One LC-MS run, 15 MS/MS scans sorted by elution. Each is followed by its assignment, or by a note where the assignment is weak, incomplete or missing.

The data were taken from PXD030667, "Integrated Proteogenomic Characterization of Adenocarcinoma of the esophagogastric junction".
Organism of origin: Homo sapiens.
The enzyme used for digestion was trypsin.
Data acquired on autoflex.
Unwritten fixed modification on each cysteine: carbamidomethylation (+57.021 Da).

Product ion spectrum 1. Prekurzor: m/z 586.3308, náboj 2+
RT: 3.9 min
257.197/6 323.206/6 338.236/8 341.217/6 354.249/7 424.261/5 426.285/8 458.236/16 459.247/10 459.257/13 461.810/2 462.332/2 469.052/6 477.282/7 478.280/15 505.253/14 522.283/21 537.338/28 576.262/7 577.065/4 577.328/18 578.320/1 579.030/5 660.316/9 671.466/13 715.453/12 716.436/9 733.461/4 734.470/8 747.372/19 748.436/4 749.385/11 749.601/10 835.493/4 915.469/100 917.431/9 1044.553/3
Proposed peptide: KKPAPKT(ph)PPK, probability 99%
Monoisotopic mass: 1170.6526 Da; Matched intensity: 53%; Backbone bonds with an ion: 5 of 9; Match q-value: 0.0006
Peaks accounted for: {"341.217": "y3", "747.372": "y6", "915.469": "y8", "458.236": "y8 2+", "522.283": "y9 2+", "257.197": "b2", "354.249": "b3", "323.206": "y3-H2O", "733.461": "b7-H3PO4", "537.338": "p-H3PO4 2+", "577.328": "p-H2O 2+"}

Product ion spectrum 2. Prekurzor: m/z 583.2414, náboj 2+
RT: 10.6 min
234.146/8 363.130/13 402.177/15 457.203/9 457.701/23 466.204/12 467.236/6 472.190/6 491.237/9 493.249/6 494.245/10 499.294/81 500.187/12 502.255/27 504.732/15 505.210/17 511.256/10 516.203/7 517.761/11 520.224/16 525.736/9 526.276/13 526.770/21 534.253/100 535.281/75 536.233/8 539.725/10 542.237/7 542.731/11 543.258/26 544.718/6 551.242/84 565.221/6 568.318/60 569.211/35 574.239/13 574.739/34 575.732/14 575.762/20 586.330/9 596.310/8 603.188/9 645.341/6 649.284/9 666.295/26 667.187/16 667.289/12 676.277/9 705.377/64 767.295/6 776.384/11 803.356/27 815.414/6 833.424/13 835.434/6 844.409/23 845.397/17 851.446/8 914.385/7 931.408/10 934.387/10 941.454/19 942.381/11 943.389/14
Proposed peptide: SM(ox)QHS(ph)PNLR, probability 99%
Monoisotopic mass: 1164.4747 Da; Matched intensity: 53%; Backbone bonds with an ion: 5 of 8; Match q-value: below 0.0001
Peaks accounted for: {"499.294": "y4", "666.295": "y5", "803.356": "y6", "402.177": "y6 2+", "931.408": "y7", "466.204": "y7 2+", "539.725": "y8 2+", "363.130": "b3", "500.187": "b4", "667.187": "b5", "568.318": "y5-H3PO4", "705.377": "y6-H3PO4", "833.424": "y7-H3PO4", "914.385": "y7-NH3", "457.203": "y7-H2O 2+", "457.701": "y7-NH3 2+", "569.211": "b5-H3PO4", "603.188": "b5-CH4SO", "472.190": "a4", "534.253": "p-H3PO4 2+", "551.242": "p-CH4SO 2+", "574.239": "p-H2O 2+"}

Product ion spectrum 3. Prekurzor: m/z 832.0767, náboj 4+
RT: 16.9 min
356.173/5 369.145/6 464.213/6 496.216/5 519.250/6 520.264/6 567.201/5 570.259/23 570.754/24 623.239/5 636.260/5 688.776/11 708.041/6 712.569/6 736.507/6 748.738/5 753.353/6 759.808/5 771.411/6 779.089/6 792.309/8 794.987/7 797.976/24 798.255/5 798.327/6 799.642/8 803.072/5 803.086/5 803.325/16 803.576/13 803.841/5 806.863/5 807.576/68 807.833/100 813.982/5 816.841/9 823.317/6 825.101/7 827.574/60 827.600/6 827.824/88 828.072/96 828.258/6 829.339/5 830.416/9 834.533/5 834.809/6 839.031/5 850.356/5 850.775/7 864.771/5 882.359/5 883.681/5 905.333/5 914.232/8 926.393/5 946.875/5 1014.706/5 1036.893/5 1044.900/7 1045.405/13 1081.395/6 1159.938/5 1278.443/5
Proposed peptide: ERS(ph)PEGPREEEAAGGEEES(ph)PDSSPHGEASR, probability 60%
Peaks accounted for: {"519.250": "y5", "753.353": "y7", "464.213": "y9 2+", "570.259": "y11 2+", "688.776": "b11 2+", "759.808": "b13 2+", "816.841": "b15 2+", "798.327": "y15-H3PO4 2+", "926.393": "y19-H3PO4 2+", "1159.938": "y22-H2O 2+", "807.833": "b15-H2O 2+", "1044.900": "b19-H3PO4 2+", "1278.443": "b23-NH3 2+", "807.576": "p-H3PO4 4+", "827.574": "p-H2O 4+", "827.824": "p-NH3 4+", "828.072": "p-NH3 4+ iso1", "1045.405": "b19-H3PO4 2+ iso1"}

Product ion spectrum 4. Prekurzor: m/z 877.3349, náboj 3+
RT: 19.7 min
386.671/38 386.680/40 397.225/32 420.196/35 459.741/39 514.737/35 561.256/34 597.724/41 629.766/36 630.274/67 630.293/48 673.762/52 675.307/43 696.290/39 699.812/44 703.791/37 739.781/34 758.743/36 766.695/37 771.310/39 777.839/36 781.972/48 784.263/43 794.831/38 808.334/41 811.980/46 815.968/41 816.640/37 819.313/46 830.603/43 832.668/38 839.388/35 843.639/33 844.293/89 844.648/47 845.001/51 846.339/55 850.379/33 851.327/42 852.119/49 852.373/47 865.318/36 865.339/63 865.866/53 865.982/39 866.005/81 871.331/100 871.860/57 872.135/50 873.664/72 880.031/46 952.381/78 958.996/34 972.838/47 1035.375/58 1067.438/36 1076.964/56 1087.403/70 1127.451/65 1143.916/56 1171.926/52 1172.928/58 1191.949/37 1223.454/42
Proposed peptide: VSTGDTSPCGTEEDSSPAS(ph)PM(ox)HER, probability 25%; or VSTGDTSPCGTEEDSS(ph)PASPM(ox)HER, probability 20%; or VSTGDTSPCGTEEDS(ph)SPASPM(ox)HER, probability 10%
Same sequence; the site is what is uncertain.
Peaks accounted for, taking the likeliest candidate: {"597.724": "y10 2+", "1035.375": "y18 2+", "1171.926": "y21 2+", "561.256": "b6", "630.274": "b7-H2O", "871.331": "p-H2O 3+"}

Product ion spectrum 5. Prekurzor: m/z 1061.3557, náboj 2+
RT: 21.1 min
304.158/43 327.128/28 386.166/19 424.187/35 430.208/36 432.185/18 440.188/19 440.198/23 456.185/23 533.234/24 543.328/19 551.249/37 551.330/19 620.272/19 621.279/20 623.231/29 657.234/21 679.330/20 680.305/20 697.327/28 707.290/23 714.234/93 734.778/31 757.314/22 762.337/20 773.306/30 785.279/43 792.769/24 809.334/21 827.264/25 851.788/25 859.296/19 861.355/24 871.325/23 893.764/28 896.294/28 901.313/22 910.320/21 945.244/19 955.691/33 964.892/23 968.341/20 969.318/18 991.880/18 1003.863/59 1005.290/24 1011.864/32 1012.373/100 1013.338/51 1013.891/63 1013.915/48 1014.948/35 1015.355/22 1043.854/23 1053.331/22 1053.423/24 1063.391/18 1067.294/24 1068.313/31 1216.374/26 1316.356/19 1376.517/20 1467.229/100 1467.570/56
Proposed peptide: TSFSQEQSCDS(ph)AGEGS(ph)ER, probability 70%; or TSFSQEQS(ph)CDSAGEGS(ph)ER, probability 15%
Same sequence; the site is what is uncertain.
Peaks accounted for, taking the likeliest candidate: {"304.158": "y2", "657.234": "y5", "714.234": "y6", "785.279": "y7", "1067.294": "y9", "893.764": "y15 2+", "551.249": "b5", "430.208": "y4-H3PO4", "969.318": "y9-H3PO4", "1216.374": "y11-H3PO4", "533.234": "b5-H2O", "1012.373": "p-H3PO4 2+", "386.166": "int QEQ"}

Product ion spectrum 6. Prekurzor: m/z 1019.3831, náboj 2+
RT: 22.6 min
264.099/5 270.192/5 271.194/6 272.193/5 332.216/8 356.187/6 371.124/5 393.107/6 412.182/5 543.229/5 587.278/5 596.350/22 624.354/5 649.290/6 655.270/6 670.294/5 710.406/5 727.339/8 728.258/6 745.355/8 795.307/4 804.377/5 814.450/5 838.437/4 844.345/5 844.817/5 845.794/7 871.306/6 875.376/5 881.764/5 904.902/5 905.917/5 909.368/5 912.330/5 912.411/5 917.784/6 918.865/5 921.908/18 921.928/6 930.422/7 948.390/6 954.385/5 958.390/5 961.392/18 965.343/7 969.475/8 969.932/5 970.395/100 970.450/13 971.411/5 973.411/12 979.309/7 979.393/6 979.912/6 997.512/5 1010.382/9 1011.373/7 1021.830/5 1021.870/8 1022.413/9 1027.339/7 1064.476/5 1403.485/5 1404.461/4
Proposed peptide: LRPS(ph)TSVDEEDEES(ph)ER, probability 55%; or LRPSTS(ph)VDEEDEES(ph)ER, probability 15%; or LRPST(ph)SVDEEDEES(ph)ER, probability 15%
Same sequence; the site is what is uncertain.
Peaks accounted for, taking the likeliest candidate: {"1403.485": "y11", "270.192": "b2", "655.270": "b11 2+", "624.354": "b6-H3PO4", "804.377": "b7-NH3", "838.437": "b8-H3PO4", "970.395": "p-H3PO4 2+", "1010.382": "p-H2O 2+"}

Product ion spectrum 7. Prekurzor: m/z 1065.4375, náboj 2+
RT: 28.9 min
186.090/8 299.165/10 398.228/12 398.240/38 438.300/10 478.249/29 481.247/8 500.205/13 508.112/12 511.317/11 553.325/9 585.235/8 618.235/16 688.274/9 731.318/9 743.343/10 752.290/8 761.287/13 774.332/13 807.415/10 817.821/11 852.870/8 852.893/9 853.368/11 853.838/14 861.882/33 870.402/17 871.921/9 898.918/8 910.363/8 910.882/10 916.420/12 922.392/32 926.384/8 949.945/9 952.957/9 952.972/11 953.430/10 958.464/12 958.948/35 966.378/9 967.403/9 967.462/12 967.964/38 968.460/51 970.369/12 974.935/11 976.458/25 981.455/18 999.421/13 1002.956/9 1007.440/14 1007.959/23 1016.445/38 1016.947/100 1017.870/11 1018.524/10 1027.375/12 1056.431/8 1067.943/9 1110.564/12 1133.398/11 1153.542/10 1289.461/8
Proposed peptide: LVNALSEDTGHS(ph)SYPS(ph)HR, probability 30%; or LVNALS(ph)EDTGHSSYPS(ph)HR, probability 20%; or LVNALSEDTGHSS(ph)YPS(ph)HR, probability 20%; or LVNALSEDT(ph)GHSSYPS(ph)HR, probability 10%
Same sequence; the site is what is uncertain.
Peaks accounted for, taking the likeliest candidate: {"398.240": "b4", "511.317": "b5", "478.249": "y4-H3PO4", "761.287": "y13-H3PO4 2+", "817.821": "y14-H3PO4 2+", "853.368": "y15-H3PO4 2+", "910.363": "y16-H3PO4 2+", "1016.445": "p-H3PO4 2+", "1056.431": "p-H2O 2+"}

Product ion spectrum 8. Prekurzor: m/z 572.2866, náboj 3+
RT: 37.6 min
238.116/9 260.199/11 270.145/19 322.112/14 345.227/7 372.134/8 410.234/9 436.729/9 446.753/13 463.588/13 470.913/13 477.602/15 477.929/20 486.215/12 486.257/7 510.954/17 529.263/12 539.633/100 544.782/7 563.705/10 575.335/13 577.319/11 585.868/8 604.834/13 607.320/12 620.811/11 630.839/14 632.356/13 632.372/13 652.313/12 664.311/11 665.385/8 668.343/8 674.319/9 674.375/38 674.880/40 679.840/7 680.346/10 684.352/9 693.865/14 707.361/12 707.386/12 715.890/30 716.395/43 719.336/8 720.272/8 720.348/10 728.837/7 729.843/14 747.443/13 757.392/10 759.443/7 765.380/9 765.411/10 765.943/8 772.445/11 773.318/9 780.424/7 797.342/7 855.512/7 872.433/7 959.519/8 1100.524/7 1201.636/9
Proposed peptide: SVT(ph)PTKEFLKDEIK, probability 90%; or S(ph)VTPTKEFLKDEIK, probability 10%
Same sequence; the site is what is uncertain.
Monoisotopic mass: 1713.8590 Da; Matched intensity: 41%; Backbone bonds with an ion: 5 of 13
Peaks accounted for, taking the likeliest candidate: {"260.199": "y2", "632.356": "y5", "446.753": "y7 2+", "575.335": "y9 2+", "674.375": "y11 2+", "486.257": "y4-H2O", "665.385": "y11-H2O 2+", "715.890": "y12-H3PO4 2+", "270.145": "b3-H3PO4", "872.433": "b8-H3PO4", "436.729": "b8-H3PO4 2+", "719.336": "b12-H2O 2+", "539.633": "p-H3PO4 3+", "716.395": "int PTKEFL", "674.880": "y11 2+ iso1"}

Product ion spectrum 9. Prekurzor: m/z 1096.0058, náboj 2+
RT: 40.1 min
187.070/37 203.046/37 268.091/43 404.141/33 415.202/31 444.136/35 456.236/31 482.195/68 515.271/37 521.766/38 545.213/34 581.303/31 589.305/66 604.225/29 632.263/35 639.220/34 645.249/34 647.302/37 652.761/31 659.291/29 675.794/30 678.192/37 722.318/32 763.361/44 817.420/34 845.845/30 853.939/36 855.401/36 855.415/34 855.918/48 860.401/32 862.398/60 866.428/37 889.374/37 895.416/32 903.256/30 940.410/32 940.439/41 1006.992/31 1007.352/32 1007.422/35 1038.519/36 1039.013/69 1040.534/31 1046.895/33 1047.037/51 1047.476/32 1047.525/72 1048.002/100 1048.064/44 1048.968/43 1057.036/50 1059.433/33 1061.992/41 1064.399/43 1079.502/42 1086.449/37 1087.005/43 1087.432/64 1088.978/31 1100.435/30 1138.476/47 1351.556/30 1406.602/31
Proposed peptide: AHGSEPPSVPGLPDQSS(ph)PVPR, probability 35%; or AHGSEPPSVPGLPDQS(ph)SPVPR, probability 25%
Same sequence; the site is what is uncertain.
Peaks accounted for, taking the likeliest candidate: {"722.318": "y6", "855.415": "y16 2+", "482.195": "b5", "862.398": "b9", "1047.037": "p-H3PO4 2+", "1087.005": "p-H2O 2+", "855.918": "y16 2+ iso1"}

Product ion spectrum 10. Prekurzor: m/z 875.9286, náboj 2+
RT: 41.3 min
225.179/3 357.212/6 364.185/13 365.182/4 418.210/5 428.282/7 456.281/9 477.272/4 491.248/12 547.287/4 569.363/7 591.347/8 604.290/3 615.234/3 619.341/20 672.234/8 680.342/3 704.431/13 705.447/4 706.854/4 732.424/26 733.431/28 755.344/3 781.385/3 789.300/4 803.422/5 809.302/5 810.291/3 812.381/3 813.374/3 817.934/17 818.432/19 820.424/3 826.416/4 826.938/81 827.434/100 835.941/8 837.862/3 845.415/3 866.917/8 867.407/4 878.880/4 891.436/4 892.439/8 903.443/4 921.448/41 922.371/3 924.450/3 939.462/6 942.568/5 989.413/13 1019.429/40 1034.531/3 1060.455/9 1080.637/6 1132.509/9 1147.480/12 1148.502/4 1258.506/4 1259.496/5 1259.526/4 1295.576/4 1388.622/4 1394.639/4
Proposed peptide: KIDVYLPLHS(ph)SQDR, probability 50%; or KIDVYLPLHSS(ph)QDR, probability 45%
Same sequence; the site is what is uncertain.
Peaks accounted for, taking the likeliest candidate: {"418.210": "y3", "672.234": "y5", "809.302": "y6", "922.371": "y7", "1019.429": "y8", "1132.509": "y9", "1295.576": "y10", "1394.639": "y11", "755.344": "y12 2+", "357.212": "b3", "456.281": "b4", "619.341": "b5", "732.424": "b6", "942.568": "b8", "921.448": "y8-H3PO4", "1034.531": "y9-H3PO4", "591.347": "a5", "704.431": "a6", "826.938": "p-H3PO4 2+", "866.917": "p-H2O 2+", "867.407": "p-NH3 2+", "491.248": "int IDVY", "827.434": "p-H3PO4 2+ iso1"}

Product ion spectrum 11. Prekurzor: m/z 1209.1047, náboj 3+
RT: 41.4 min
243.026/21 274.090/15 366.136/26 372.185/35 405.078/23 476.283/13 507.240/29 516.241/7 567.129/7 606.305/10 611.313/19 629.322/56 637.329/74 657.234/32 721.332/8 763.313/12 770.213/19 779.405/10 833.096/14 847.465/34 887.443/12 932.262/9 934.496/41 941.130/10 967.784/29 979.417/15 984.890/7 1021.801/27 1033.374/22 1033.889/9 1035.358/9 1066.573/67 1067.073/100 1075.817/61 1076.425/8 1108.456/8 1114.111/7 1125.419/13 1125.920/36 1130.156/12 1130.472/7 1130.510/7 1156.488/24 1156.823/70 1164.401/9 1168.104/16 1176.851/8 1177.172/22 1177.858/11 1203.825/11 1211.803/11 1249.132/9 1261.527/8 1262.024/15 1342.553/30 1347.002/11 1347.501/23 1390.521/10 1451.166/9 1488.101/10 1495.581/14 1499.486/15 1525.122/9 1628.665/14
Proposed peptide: GASAATGIPLES(ph)DEDS(ph)NDNDNDIENENCM(ox)HTN, probability 60%
Peaks accounted for: {"1035.358": "y8", "1164.401": "y9", "516.241": "b7", "629.322": "b8", "611.313": "b8-H2O"}

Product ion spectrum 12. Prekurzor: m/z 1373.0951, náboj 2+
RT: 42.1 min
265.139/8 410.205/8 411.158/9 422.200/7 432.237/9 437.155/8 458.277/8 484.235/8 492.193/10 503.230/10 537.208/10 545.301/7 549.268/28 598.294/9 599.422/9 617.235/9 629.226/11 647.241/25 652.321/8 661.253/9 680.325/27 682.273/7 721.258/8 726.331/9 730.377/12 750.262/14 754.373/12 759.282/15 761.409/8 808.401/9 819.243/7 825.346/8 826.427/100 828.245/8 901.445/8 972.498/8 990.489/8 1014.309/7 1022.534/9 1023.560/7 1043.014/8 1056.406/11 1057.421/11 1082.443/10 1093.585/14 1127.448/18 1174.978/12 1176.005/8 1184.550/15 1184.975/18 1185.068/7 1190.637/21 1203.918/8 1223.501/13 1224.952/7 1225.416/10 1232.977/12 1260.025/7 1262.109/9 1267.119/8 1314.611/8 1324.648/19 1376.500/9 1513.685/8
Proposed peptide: T(ph)PTPST(ph)PGDTQPNTPAPVPPAEDGIK, probability 35%; or T(ph)PT(ph)PSTPGDTQPNTPAPVPPAEDGIK, probability 25%; or T(ph)PTPS(ph)TPGDTQPNTPAPVPPAEDGIK, probability 15%
Same sequence; the site is what is uncertain.
Peaks accounted for, taking the likeliest candidate: {"432.237": "y4", "826.427": "y8", "1022.534": "y10", "1093.585": "y11", "1190.637": "y12", "1014.309": "b9", "808.401": "y8-H2O", "1185.068": "y24-H3PO4 2+", "647.241": "b6-H3PO4", "1225.416": "b11-H2O", "661.253": "int PTPST(ph)P"}

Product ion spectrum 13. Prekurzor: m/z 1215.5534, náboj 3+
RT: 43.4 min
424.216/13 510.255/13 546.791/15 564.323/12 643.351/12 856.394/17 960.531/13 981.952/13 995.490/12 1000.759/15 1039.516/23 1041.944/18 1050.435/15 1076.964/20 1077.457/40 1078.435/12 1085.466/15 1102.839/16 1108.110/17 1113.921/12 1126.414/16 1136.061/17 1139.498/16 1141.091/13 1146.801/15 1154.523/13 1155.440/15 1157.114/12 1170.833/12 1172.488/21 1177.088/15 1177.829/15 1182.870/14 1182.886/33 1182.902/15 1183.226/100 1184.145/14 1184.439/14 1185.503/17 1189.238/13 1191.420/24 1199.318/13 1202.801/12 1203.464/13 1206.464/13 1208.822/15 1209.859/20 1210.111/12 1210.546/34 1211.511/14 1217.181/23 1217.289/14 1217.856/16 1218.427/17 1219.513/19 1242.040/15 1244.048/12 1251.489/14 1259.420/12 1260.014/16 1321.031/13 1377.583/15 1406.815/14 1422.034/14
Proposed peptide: VEDATEREEEGDEGGQTHLSPTAPAPS(ph)AQLFAPK, probability 30%; or VEDATEREEEGDEGGQTHLS(ph)PTAPAPSAQLFAPK, probability 15%; or VEDATEREEEGDEGGQTHLSPT(ph)APAPSAQLFAPK, probability 10%
Same sequence; the site is what is uncertain.
Peaks accounted for, taking the likeliest candidate: {"1041.944": "b19 2+", "1085.466": "b20 2+", "1076.964": "b20-NH3 2+", "1211.511": "b23-NH3 2+", "1182.886": "p-H3PO4 3+", "1209.859": "p-NH3 3+", "1077.457": "b20-NH3 2+ iso1", "1183.226": "p-H3PO4 3+ iso1"}

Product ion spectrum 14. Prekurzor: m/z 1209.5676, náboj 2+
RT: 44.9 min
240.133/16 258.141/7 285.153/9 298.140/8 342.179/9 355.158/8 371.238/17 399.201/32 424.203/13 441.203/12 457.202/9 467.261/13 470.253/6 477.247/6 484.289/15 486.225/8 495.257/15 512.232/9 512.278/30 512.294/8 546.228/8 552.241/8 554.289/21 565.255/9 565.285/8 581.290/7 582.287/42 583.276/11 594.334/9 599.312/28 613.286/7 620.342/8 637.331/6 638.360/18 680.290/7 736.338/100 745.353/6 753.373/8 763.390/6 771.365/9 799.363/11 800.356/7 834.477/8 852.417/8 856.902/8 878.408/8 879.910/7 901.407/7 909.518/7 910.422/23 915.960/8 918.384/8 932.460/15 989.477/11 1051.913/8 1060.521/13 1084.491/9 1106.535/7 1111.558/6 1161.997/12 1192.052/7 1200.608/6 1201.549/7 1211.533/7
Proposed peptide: GNLNLSPTSPETM(ox)AGPVPTS(ph)PVR, probability 85%
Monoisotopic mass: 2417.1298 Da; Matched intensity: 50%; Backbone bonds with an ion: 9 of 22
Peaks accounted for: {"371.238": "y3", "736.338": "y6", "932.460": "y8", "989.477": "y9", "1060.521": "y10", "910.422": "y17 2+", "285.153": "b3", "399.201": "b4", "512.278": "b5", "599.312": "b6", "638.360": "y6-H3PO4", "834.477": "y8-H3PO4", "901.407": "y17-H2O 2+", "495.257": "b5-NH3", "582.287": "b6-NH3", "484.289": "a5", "342.179": "int NLN", "512.232": "int PTSPE"}

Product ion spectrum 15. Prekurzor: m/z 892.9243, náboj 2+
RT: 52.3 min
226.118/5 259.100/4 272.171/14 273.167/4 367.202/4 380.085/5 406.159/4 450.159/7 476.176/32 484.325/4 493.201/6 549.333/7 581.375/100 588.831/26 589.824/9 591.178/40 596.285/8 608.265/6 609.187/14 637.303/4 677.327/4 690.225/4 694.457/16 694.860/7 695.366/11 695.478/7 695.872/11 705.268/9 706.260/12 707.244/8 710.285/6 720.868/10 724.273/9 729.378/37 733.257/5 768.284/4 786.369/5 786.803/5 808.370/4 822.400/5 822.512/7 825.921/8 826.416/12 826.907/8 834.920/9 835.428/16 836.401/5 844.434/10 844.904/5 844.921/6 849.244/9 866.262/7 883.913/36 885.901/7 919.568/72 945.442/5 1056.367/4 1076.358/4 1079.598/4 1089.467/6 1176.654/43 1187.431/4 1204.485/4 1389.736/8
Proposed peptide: QTS(ph)PDPCPQLPLVPR, probability 95%
Monoisotopic mass: 1783.8328 Da; Matched intensity: 64%; Backbone bonds with an ion: 9 of 14; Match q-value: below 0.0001
Peaks accounted for: {"272.171": "y2", "484.325": "y4", "581.375": "y5", "694.457": "y6", "822.512": "y7", "919.568": "y8", "1079.598": "y9", "1176.654": "y10", "588.831": "y10 2+", "694.860": "y12 2+", "609.187": "b5", "866.262": "b7", "1204.485": "b10", "729.378": "y13-H3PO4 2+", "380.085": "b3-NH3", "591.178": "b5-H2O", "608.265": "b6-H3PO4", "768.284": "b7-H3PO4", "849.244": "b7-NH3", "1187.431": "b10-NH3", "883.913": "p-H2O 2+", "226.118": "int PQ", "549.333": "int PQLPL", "596.285": "int PCPQL", "695.366": "y12 2+ iso1", "695.872": "y12 2+ iso2"}